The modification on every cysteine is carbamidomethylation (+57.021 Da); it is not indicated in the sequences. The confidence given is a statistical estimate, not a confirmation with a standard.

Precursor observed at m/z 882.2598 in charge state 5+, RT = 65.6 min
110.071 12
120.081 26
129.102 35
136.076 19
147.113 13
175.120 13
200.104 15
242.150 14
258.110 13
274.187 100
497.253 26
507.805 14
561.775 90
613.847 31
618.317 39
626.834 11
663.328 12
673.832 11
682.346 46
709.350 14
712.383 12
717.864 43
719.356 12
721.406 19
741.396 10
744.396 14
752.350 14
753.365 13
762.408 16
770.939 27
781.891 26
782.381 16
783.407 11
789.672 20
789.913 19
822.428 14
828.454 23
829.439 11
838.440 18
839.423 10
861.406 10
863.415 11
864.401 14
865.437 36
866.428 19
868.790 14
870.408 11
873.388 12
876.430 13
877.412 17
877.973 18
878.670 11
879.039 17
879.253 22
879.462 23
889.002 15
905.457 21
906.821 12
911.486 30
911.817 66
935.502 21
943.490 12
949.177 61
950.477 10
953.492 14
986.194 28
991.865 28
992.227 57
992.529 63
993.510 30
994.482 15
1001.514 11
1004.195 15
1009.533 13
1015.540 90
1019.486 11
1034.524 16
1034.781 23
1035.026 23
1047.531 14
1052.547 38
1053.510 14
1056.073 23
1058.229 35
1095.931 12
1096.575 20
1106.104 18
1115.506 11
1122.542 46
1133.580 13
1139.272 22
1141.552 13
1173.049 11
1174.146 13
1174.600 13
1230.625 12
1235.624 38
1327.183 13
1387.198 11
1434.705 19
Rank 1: KLHDEEIQELQAQIQEQHVQIDVDVSKPDLTAALRDVR, 0.99
Molecular formula: C189H312N56O65; Monoisotopic mass: 4406.2830 Da; Mass error: -4.6 ppm; Share of listed intensity explained: 54%; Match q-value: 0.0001; Organism: Mus musculus; Precursor neutral mass: 4406.263 Da
Identified fragments: 175.120 is y1, 274.187 is y2, 507.805 is y9^2+, 613.847 is y11^2+, 721.406 is y13^2+, 770.939 is y14^2+, 828.454 is y15^2+, 935.502 is y17^2+, 1056.073 is y19^2+, 1174.146 is y21^2+, 868.790 is y23^3+, 911.486 is y24^3+, 949.177 is y25^3+, 991.865 is y26^3+, 1015.540 is y27^3+, 1058.229 is y28^3+, 1095.931 is y29^3+, 752.350 is b6, 865.437 is b7, 993.510 is b8, 497.253 is b8^2+, 1122.542 is b9, 561.775 is b9^2+, 1235.624 is b10, 618.317 is b10^2+, 682.346 is b11^2+, 1434.705 is b12, 717.864 is b12^2+, 781.891 is b13^2+, 838.440 is b14^2+, 1327.183 is b22^2+, 673.832 is b11-NH3^2+, 709.350 is b12-NH3^2+, 829.439 is b14-H2O^2+, 878.670 is precursor-H2O^5+, 200.104 is int(QA), 242.150 is int(IQ), 258.110 is int(QE), 110.071 is immonium H, 911.817 is y24^3+ isotope

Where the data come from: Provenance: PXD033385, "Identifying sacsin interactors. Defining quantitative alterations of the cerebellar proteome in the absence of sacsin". Organisms in this study: Homo sapiens and Mus musculus. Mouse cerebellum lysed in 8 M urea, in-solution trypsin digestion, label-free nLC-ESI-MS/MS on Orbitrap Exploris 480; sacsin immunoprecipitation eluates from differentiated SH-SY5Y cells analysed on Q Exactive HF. Conditions of this sample: strain: C57BL/6; material: cerebellum; genotype: wild type; extract: whole tissue lysate (8 M urea); method: Orbitrap Exploris 480. The digestion used trypsin. The fragments were produced by HCD.